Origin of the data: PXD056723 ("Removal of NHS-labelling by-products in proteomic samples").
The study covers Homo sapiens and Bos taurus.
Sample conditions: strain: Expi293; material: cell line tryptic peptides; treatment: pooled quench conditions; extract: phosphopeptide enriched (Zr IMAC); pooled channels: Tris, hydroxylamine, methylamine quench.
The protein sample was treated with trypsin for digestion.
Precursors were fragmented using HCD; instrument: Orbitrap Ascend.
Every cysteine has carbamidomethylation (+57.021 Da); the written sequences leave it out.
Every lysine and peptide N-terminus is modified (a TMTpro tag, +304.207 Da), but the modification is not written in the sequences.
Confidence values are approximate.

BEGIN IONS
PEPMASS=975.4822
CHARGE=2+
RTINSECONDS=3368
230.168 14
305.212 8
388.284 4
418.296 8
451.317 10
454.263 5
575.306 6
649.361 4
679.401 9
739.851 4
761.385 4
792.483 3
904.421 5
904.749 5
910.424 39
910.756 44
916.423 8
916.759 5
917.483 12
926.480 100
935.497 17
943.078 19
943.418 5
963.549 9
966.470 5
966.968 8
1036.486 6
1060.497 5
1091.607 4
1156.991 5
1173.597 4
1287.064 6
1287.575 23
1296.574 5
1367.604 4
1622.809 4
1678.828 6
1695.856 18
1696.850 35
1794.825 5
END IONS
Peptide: SNS[Phospho]WQGNLGGNK
Certainty: low, 50%
Close rivals: S[Phospho]NSWQGNLGGNK, low, 40%
Organism: Homo sapiens
Neutral mass: 1948.950 Da
Assignments for the first candidate: 305.212 -> whole tag, 451.317 -> y1, 575.306 -> b3-H3PO4, 679.401 -> y4, 761.385 -> b4-H3PO4, 792.483 -> y5, 963.549 -> y7, 966.470 -> precursor-H2O++, 966.968 -> precursor-NH3++, 1060.497 -> b7-H3PO4, 1091.607 -> y8, 1173.597 -> b8-H3PO4, 1367.604 -> b10-H2O